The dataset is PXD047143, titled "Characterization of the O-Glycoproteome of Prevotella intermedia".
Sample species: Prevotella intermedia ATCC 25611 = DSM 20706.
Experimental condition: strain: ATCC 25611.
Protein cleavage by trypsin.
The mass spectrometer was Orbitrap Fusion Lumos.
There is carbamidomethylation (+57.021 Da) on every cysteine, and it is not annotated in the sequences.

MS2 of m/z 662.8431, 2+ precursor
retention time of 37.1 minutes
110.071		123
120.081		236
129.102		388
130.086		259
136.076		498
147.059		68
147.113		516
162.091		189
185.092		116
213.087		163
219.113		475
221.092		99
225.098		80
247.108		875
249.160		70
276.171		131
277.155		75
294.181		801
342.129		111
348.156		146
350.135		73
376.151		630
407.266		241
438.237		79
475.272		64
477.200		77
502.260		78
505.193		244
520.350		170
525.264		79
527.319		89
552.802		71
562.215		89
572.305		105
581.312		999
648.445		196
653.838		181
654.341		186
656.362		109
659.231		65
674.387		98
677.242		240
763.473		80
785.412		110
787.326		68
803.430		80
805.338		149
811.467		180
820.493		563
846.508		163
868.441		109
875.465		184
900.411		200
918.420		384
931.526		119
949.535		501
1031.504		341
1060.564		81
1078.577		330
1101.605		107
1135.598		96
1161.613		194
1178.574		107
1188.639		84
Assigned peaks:
147.113 y1 +K
294.181 y2 +F
407.266 y3 +L
520.350 y4 +L
648.445 y5 +K
763.473 y6 +D
820.493 y7 +G
949.535 y8 +E
475.272 y8++
1078.577 y9 +E
1135.598 y10 +G
247.108 b2 +(+26)-YG
376.151 b3 +E
505.193 b4 +E
562.215 b5 +G
677.242 b6 +D
805.338 b7 +K
918.420 b8 +L
1031.504 b9 +L
1178.574 b10 +F
129.102 y1-H2O
130.086 y1-NH3
276.171 y2-H2O
277.155 y2-NH3
931.526 y8-H2O
1060.564 y9-H2O
659.231 b6-H2O
787.326 b7-H2O
900.411 b8-H2O
162.091 a1
219.113 a2
348.156 a3
477.200 a4
653.838 precursor-H2O++
120.081 Imm-F
136.076 Imm-Y
654.341 precursor-H2O++ isotope
Plausible peptides:
- (+26)-YGEEGDKLLFK (0.70)
- anything else (0.30)